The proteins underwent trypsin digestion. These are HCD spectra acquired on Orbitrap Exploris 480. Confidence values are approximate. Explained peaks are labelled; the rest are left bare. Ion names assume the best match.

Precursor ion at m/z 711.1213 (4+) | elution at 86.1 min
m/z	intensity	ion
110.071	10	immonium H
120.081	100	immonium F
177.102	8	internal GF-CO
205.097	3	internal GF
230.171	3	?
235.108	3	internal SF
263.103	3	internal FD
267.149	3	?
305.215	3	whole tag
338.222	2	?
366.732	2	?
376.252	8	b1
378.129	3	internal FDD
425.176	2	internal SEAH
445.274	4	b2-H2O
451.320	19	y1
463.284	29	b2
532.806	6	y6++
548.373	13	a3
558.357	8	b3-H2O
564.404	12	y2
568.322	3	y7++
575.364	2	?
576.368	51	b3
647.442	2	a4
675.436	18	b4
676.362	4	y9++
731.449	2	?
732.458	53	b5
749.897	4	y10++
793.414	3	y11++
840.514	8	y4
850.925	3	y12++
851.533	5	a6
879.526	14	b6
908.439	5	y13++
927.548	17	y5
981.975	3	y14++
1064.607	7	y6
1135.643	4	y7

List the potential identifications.
1. (+304.21)-ASIVGFFDDSFSEAHSEFLK(+304.21) [99%]

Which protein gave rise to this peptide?
Protein disulfide-isomerase A3 (PDIA3, P30101), residues 154 to 173.

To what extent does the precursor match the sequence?
Referenced to the computed m/z of 711.1202, the error is +1.5 ppm.

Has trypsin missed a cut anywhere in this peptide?
There are none.

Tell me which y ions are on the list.
y1, y2, y4, y5, y6, y7, y9, y10, y11, y12, y13 and y14.